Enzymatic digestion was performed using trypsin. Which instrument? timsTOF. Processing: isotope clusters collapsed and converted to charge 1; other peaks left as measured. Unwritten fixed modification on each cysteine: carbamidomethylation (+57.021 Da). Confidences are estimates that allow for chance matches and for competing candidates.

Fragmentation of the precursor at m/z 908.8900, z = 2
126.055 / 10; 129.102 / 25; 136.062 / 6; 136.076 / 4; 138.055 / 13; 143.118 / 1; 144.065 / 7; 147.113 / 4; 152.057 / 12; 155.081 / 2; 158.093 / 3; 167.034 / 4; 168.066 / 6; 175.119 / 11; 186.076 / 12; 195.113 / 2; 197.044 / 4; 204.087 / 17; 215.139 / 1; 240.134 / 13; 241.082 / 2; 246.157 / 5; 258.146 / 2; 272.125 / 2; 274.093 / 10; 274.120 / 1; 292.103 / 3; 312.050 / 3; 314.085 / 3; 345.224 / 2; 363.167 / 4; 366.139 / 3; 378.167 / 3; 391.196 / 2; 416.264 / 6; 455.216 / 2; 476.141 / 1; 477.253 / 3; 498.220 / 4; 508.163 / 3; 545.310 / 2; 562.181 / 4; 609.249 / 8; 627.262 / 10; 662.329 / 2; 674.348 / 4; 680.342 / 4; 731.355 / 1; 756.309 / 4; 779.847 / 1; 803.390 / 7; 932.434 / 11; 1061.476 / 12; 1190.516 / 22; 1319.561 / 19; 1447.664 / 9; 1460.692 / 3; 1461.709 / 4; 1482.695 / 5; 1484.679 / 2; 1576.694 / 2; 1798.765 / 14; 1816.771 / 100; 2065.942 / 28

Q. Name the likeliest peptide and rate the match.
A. {"[-17.0265]-QEEKEEEEEEEAVAR": 0.99}

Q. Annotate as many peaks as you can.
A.
158.09 → y1-NH3+
175.12 → y1+
241.08 → b2+
246.16 → y2+
345.22 → y3+
416.26 → y4+
498.22 → b4+
545.31 → y5+
609.25 → b5-H2O+
627.26 → b5+
674.35 → y6+
756.31 → b6+
779.85 → y13-H2O++
803.39 → y7+
932.43 → y8+
1061.48 → y9+
1190.52 → y10+
1319.56 → y11+
1447.66 → y12+
1576.69 → y13+
1816.77 → p+

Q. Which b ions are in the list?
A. b2, b4, b5 and b6.

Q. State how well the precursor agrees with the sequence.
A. The error is +0.4 ppm, given a calculated m/z of 908.8896.

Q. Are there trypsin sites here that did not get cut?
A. The sequence shows 1: after K4.

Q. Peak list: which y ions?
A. y1, y2, y3, y4, y5, y6, y7, y8, y9, y10, y11, y12 and y13.